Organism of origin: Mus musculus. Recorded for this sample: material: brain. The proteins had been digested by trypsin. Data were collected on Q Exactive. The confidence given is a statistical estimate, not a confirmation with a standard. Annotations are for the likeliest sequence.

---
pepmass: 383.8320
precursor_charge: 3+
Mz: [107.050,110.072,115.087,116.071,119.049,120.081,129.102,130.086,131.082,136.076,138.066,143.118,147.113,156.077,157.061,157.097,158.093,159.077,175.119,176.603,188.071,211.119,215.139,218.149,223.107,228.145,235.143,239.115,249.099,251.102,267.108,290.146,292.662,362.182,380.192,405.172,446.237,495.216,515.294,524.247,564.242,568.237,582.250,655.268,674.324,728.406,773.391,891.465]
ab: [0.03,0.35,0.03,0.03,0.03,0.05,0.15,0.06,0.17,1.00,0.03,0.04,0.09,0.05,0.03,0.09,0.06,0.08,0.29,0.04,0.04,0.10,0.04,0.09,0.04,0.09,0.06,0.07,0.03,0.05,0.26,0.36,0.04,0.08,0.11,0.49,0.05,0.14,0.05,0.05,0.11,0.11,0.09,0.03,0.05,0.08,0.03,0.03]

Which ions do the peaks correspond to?
175.119 y1; 290.146 y2; 405.172 y3; 568.237 y4; 655.268 y5; 267.108 b2; 380.192 b3; 495.216 b4; 582.250 b5; 158.093 y1-NH3; 249.099 b2-H2O; 362.182 b3-H2O; 564.242 b5-H2O; 239.115 a2; 223.107 internal-SY-CO; 251.102 internal-SY; 110.072 imm H; 136.076 imm Y

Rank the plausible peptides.
HEIDSYDDR
P(correct): 99%

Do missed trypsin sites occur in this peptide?
The peptide contains none.

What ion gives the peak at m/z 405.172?
The signal at m/z 405.172 corresponds to y3, namely the last 3 residues (DDR), charge 1+.